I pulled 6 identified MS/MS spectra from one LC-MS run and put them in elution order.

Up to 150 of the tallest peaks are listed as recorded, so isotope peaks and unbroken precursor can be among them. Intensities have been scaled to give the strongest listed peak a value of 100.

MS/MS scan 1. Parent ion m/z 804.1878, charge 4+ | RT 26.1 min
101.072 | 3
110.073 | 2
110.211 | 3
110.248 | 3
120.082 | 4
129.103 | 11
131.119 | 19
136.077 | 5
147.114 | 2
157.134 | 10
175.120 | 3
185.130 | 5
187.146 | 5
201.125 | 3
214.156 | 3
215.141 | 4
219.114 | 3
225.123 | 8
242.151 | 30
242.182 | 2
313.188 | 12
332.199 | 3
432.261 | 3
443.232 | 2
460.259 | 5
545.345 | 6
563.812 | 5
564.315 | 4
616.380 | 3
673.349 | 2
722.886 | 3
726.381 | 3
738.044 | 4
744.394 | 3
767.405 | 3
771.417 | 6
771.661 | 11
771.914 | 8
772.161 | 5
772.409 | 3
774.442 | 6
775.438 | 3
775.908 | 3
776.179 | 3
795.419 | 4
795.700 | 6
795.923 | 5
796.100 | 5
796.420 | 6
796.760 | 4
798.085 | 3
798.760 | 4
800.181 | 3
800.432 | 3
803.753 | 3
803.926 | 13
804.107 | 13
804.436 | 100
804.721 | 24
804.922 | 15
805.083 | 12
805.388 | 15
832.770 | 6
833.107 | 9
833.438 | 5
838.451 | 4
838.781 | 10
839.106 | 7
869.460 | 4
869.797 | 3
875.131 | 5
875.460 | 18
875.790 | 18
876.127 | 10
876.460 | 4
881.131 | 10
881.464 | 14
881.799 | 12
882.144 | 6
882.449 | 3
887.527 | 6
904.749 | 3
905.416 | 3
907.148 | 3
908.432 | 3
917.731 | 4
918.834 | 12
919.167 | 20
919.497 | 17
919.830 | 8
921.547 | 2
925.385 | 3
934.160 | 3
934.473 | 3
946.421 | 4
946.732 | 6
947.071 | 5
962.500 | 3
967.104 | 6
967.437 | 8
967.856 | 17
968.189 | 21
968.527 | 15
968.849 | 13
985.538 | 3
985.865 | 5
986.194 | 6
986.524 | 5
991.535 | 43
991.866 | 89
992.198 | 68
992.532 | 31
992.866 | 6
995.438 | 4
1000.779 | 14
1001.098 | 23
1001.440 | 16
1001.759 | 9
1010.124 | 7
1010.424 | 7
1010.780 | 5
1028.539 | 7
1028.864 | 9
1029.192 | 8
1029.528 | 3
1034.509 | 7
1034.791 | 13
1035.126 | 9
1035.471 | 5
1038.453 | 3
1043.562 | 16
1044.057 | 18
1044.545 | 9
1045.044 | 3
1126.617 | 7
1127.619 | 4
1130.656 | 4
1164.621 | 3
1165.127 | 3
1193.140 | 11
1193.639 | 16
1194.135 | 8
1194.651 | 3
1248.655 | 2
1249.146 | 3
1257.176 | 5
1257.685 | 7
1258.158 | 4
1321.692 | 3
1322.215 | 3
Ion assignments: 991.866 = y28+++ iso1; 992.198 = y28+++ iso2; 991.535 = y28+++; 992.532 = y28+++ iso3; 242.151 = b2; 968.189 = y27+++ iso1; 919.167 = y26+++ iso1; 1044.057 = y19++ iso1; 919.497 = y26+++ iso2; 967.856 = y27+++; 1043.562 = y19++; 1193.639 = y23++ iso1; 968.527 = y27+++ iso2; 881.464 = y25+++ iso1; 918.834 = y26+++; 881.799 = y25+++ iso2; 313.188 = b3; 1193.140 = y23++; 881.131 = y25+++; 838.781 = y24+++ iso1; 225.123 = b2-NH3; 1194.135 = y23++ iso2; 919.830 = y26+++ iso3; 1257.685 = y24++ iso1; 774.442 = y8; 887.527 = y9; 545.345 = y5; 1257.176 = y24++; 460.259 = b4; 869.460 = b8-NH3; 738.044 = b20+++; 1130.656 = y11; 120.082 = imm F; 838.451 = y24+++; 1249.146 = y24-NH3++ iso1; 101.072 = imm Q; 616.380 = y6; 1164.621 = y22++; 175.120 = y1; 1165.127 = y22++ iso1; 214.156 = a2; 985.538 = y10-NH3; 332.199 = int(AFI); 432.261 = a4; 443.232 = b4-NH3; 1248.655 = y24-NH3++
Leading candidate: LQAFIQQGGGKPVMVREEDKDLGTASGLLR (0.99)
Mods: none
Bonds covered: 15 of 29
Protein match: N-acetylmuramoyl-L-alanine amidase (DEACI_0841, A0A8S0W6V9)

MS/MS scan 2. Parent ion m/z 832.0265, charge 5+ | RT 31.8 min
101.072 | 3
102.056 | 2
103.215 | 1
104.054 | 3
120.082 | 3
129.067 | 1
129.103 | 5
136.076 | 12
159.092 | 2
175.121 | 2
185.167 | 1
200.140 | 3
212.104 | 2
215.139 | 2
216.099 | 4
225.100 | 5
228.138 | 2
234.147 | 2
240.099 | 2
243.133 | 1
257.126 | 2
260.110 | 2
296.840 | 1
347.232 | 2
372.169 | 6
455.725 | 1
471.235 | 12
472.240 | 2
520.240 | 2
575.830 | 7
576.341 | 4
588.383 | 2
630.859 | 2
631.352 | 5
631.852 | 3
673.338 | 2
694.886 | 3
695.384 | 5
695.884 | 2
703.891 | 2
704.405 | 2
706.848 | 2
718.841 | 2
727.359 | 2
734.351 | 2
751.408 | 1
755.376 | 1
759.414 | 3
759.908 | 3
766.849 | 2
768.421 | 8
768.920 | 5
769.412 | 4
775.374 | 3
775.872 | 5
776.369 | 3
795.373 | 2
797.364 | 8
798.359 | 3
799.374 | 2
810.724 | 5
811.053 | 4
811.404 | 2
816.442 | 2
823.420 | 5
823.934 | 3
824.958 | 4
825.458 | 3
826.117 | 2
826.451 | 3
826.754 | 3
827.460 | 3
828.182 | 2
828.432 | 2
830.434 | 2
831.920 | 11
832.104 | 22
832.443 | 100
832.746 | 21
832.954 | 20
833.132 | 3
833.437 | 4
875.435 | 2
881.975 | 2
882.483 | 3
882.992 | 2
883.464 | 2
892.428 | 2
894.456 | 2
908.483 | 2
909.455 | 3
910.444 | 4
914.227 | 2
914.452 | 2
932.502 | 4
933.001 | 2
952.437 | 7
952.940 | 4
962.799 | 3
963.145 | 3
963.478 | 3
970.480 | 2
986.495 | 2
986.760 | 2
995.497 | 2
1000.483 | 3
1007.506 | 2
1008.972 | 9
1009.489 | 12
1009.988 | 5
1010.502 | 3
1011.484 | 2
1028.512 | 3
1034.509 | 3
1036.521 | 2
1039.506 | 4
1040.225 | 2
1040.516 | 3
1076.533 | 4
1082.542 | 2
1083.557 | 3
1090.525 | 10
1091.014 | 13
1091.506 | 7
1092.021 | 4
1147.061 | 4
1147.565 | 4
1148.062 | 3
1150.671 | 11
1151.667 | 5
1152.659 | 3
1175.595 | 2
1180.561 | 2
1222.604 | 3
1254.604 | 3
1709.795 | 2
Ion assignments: 471.235 = b4; 136.076 = imm Y; 1150.671 = y11; 1090.525 = b19++; 1008.972 = b18++; 768.421 = y14++; 797.364 = b7; 952.437 = b17++; 575.830 = y11++; 372.169 = b3; 768.920 = y14++ iso1; 1151.667 = y11 iso1; 695.384 = y13-NH3++; 129.103 = y1-H2O; 225.100 = b2; 631.352 = y12-NH3++; 952.940 = b17++ iso1; 1147.565 = b20++ iso1; 932.502 = y17++; 1039.506 = b9; 216.099 = int(TN); 910.444 = b8; 824.958 = y15++; 1147.061 = b20++; 759.908 = y14-NH3++; 1040.516 = b9 iso1; 120.082 = imm F; 1148.062 = b20++ iso2; 631.852 = y12-NH3++ iso1; 825.458 = y15++ iso1; 882.483 = y16++ iso1; 200.140 = int(NI-CO); 759.414 = y14-H2O++; 1000.483 = b18-NH3++; 694.886 = y13-H2O++; 1254.604 = b22++; 101.072 = imm Q; 933.001 = y17++ iso1; 234.147 = y2; 882.992 = y16++ iso2; 588.383 = y6; 630.859 = y12-H2O++; 472.240 = b4 iso1; 695.884 = y13-NH3++ iso1; 347.232 = y3; 828.432 = parent-H2O^5; 892.428 = b8-H2O; 816.442 = y15-NH3++; 257.126 = int(QQ); 212.104 = int(PN); 215.139 = int(LT); 881.975 = y16++; 102.056 = imm E; 703.891 = y13++; 520.240 = b9++; 228.138 = int(NI); 455.725 = b8++; 243.133 = int(IE)
Leading candidate: SHFVPDNIEVNQGDHVDLYLTNIEQQPNITHGLAISK (0.99)
Mods: none
Bonds covered: 18 of 36
Protein match: Cytochrome-c oxidase (DEACI_0711, A0A8S0WEF1)

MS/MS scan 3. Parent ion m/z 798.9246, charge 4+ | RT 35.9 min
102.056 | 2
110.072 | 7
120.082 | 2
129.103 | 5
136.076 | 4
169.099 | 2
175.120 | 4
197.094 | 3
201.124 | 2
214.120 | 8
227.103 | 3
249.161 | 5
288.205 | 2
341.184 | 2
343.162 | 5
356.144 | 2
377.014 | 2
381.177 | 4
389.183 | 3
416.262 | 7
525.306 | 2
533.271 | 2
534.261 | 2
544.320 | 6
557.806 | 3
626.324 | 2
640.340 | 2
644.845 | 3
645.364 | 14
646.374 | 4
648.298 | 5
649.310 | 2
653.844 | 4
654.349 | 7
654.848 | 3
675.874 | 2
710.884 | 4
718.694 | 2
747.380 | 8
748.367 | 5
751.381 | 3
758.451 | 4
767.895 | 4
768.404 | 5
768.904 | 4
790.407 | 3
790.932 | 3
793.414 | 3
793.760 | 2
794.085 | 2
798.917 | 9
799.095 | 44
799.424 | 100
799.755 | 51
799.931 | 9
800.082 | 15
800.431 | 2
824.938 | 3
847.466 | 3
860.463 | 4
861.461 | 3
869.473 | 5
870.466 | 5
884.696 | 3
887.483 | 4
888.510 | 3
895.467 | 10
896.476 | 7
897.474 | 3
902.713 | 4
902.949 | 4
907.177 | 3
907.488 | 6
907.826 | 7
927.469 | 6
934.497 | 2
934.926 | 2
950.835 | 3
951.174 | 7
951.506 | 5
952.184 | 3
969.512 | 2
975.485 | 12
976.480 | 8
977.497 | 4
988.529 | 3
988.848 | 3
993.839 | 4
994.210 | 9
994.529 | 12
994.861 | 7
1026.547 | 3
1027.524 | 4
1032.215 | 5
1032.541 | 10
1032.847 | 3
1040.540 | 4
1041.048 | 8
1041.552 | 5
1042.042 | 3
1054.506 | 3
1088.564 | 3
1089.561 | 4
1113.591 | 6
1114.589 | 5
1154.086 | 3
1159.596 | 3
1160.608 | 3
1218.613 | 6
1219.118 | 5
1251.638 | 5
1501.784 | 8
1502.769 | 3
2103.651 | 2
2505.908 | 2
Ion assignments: 645.364 = y6; 798.917 = parent++++; 214.120 = b2; 1041.048 = b18++ iso1; 1501.784 = y13; 951.174 = y25+++ iso1; 110.072 = imm H; 416.262 = y4; 1113.591 = y10; 544.320 = y5; 1041.552 = b18++ iso2; 869.473 = y23+++; 343.162 = b3; 870.466 = y8-NH3; 1114.589 = y10 iso1; 951.506 = y25+++ iso2; 1040.540 = b18++; 758.451 = y7; 175.120 = y1; 136.076 = imm Y; 993.839 = y26+++; 887.483 = y8; 389.183 = int(PYQ); 950.835 = y25+++; 197.094 = b2-NH3; 751.381 = y13++; 907.177 = y24+++; 288.205 = y2; 793.760 = y21+++; 120.082 = imm F; 102.056 = imm E; 356.144 = int(PEE)
Leading candidate: VNEMLARLPGFVNLHPYQPEELTQGALR (0.99)
Mods: none
Bonds covered: 14 of 27
Protein match: Probable glycine dehydrogenase (decarboxylating) subunit 2 (gcvPB, A0A8S0X104)
Likely interfering peptide: YISDRFLPDKAIDLVDEAASR (3+, m/z 798.75): 533.271 = y5; 648.298 = y6; 895.467 = b7; 1088.564 = y10; 1159.596 = y11

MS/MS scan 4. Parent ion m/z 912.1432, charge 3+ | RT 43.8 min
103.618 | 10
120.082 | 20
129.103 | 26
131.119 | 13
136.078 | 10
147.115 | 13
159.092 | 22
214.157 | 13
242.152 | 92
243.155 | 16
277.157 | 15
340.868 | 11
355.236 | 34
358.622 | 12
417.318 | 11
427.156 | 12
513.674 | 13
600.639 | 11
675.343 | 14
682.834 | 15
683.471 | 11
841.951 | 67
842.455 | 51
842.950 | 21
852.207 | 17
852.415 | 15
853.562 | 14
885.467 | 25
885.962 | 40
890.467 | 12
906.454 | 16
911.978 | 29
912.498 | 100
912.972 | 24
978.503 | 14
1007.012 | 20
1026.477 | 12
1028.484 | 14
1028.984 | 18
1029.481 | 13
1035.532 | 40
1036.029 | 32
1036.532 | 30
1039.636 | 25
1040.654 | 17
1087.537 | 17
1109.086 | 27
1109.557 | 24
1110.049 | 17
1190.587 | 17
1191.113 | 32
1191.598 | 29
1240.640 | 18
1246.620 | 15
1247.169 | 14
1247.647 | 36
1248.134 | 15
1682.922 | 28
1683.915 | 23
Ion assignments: 242.152 = b2; 841.951 = y16++; 842.455 = y16++ iso1; 1035.532 = y20++; 885.962 = y17++ iso1; 355.236 = b3; 1036.029 = y20++ iso1; 1036.532 = y20++ iso2; 1682.922 = y16; 129.103 = y1-H2O; 885.467 = y17++; 1039.636 = y9; 1683.915 = y16 iso1; 159.092 = imm W; 842.950 = y16++ iso2; 120.082 = imm F; 1007.012 = y19++; 1190.587 = y22++; 243.155 = b2 iso1; 906.454 = parent-NH3+++; 277.157 = int(LY); 978.503 = y18++; 853.562 = y8; 214.157 = a2; 147.115 = y1; 683.471 = y6; 136.078 = imm Y
Leading candidate: IQLYFGGWSPSTGDADWGIRPLLGK (0.90)
Mods: none
Bonds covered: 11 of 24
Protein match: Glutathione-binding protein GsiB (DEACI_1382, A0A8S0WN53)

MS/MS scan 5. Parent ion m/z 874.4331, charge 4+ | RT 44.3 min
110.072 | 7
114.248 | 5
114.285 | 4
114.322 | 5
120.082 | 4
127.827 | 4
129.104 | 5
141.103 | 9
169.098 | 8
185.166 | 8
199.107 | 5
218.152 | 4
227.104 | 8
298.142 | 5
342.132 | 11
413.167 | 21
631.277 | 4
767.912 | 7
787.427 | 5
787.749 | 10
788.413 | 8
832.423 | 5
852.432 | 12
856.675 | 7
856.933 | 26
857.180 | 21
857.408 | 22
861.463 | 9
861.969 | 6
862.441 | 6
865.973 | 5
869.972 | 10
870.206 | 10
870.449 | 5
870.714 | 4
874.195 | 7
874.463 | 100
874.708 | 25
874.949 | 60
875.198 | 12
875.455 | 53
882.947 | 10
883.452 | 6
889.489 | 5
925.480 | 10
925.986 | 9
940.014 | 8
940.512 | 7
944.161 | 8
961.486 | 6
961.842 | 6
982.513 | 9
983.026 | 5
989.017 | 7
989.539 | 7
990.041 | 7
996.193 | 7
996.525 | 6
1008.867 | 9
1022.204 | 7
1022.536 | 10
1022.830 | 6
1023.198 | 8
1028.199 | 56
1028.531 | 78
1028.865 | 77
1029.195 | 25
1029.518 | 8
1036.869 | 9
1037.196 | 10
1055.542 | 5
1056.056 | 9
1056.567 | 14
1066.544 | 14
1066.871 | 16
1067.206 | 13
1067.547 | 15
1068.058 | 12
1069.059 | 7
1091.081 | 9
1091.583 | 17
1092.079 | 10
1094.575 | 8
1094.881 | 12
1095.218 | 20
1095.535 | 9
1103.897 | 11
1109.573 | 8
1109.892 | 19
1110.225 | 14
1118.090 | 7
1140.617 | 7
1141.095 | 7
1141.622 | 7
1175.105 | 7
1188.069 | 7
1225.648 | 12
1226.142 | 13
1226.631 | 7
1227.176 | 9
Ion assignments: 1028.531 = y29+++ iso1; 1028.865 = y29+++ iso2; 1028.199 = y29+++; 856.933 = b18-H2O++; 1029.195 = y29+++ iso3; 857.408 = b18-NH3++; 413.167 = b4; 1066.871 = y30+++ iso1; 1067.547 = y30+++ iso3; 1066.544 = y30+++; 1226.142 = y22++ iso1; 1067.206 = y30+++ iso2; 1225.648 = y22++; 342.132 = int(PED); 882.947 = y15++; 141.103 = a2; 169.098 = b2; 1109.573 = y31+++; 767.912 = y13++; 856.675 = y32++++; 1175.105 = y21++; 989.017 = y17++; 110.072 = imm H; 883.452 = y15++ iso1; 298.142 = b3; 832.423 = y14++; 631.277 = b13++
Leading candidate: APEDPGVGNAHTDVSAVLTELRQTQTLVSDMSR (0.90)
Mods: none
Bonds covered: 11 of 32
Protein match: Flagellar biosynthesis protein FlhF (DEACI_0254, A0A8S0WHW0)

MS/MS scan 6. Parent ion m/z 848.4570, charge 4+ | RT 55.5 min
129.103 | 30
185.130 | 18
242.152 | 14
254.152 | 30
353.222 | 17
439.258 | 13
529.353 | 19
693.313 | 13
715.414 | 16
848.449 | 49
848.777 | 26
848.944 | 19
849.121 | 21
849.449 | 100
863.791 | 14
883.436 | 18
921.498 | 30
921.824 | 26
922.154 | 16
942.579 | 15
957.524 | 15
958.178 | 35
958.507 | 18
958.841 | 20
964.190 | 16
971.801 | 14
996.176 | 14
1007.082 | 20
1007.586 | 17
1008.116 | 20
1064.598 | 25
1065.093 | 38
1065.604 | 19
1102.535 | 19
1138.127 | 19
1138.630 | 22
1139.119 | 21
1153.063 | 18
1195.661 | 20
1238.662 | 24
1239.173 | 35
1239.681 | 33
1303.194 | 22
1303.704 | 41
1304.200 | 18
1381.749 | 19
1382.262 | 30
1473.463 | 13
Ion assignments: 848.449 = parent++++; 1303.704 = y23++ iso1; 1065.093 = y19++ iso1; 1239.173 = y22++ iso1; 1239.681 = y22++ iso2; 254.152 = b3-H2O; 1064.598 = y19++; 1238.662 = y22++; 1138.630 = y20++ iso1; 1303.194 = y23++; 1007.082 = y18++; 529.353 = y5; 1138.127 = y20++; 1102.535 = b20-NH3++; 1304.200 = y23++ iso2; 185.130 = b2; 353.222 = b4-H2O; 1007.586 = y18++ iso1; 715.414 = y7; 942.579 = y9; 242.152 = int(LAG); 439.258 = int(PIID)
Leading candidate: IASVMQGVESNFDTDLFRPIIDKVADLAGIR (0.90)
Mods: none
Bonds covered: 9 of 30
Protein match: Alanine--tRNA ligase (alaS, A0A8S0WYL7)

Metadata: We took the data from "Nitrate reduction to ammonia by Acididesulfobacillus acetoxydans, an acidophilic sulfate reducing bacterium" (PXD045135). This one is from Acididesulfobacillus acetoxydans. Sample conditions: strain: DSM 29876; material: cells; medium: anoxic basal medium with glycerol and yeast extract; time: mid-exponential phase; treatment: nitrate as electron acceptor (20 mM nitrate). Protease used: trypsin. Fragmentation: HCD; instrument: Orbitrap Exploris 480.